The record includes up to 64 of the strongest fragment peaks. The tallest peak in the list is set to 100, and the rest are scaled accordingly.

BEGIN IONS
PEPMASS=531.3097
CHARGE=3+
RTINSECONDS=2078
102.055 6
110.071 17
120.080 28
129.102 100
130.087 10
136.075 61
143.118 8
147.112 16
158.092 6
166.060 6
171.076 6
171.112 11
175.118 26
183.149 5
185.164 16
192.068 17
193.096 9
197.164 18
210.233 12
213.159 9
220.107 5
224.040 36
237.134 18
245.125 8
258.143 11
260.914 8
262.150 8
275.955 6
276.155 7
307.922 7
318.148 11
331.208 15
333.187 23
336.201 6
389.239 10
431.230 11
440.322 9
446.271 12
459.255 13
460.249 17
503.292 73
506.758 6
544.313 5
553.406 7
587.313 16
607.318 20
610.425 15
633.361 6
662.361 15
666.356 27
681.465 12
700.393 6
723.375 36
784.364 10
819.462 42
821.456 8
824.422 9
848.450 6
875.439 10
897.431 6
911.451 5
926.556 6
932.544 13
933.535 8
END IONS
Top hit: KVLVIGASTGYGLASR
Confidence in the match: confident, 99%
Elemental formula: C71H122N20O21 | Error: -1.3 ppm | Share of listed intensity explained: 35% | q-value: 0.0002 | Observed mass: 1590.907 Da
Fragment annotation: y5 503.292; immonium Y 136.075; y7 723.375; y6 666.356; y1 175.118; y3 333.187; b6 610.425; y4 446.271; b7 681.465; b4 440.322; y8 824.422; y2 262.150; y2-17 245.125; b5 553.406; y1-17 158.092; b15-18^2 700.393; b10 926.556; y9 911.451
Apparently also in the isolation window: KISVMLLEK/2 at m/z 530.83, with y1 147.112; y2 276.155; y3 389.239; y5 633.361; y7 819.462; y8 932.544

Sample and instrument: The protein sample was treated with trypsin for digestion. Mass spectrometer used: Q Exactive HF.